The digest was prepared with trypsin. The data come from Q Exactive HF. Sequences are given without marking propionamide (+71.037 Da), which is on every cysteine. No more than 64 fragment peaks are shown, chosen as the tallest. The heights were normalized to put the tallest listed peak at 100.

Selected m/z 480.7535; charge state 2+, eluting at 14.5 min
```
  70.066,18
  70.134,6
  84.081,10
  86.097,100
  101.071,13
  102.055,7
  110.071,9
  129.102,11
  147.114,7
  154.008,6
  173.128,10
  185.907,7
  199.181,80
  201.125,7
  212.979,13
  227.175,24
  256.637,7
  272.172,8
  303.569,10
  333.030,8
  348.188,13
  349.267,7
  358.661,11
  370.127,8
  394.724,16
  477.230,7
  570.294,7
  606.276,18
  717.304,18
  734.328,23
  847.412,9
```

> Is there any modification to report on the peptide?
Negative.

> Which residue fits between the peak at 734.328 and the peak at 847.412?
Difference 113.084, in line with leucine or isoleucine (L/I) (residue mass 113.084).

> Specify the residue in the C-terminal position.
K (lysine).

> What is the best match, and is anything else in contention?
LLQEESNK 99%

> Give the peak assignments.
K-NH3 immonium = 84.08; L/I immonium = 86.10; Q immonium = 101.07; E immonium = 102.06; y1-H2O = 129.10; y1 = 147.11; a2 = 199.18; b2 = 227.18; y3 = 348.19; y6-H2O++ = 358.66; y4 = 477.23; y5 = 606.28; y6-NH3 = 717.30; y6 = 734.33; y7 = 847.41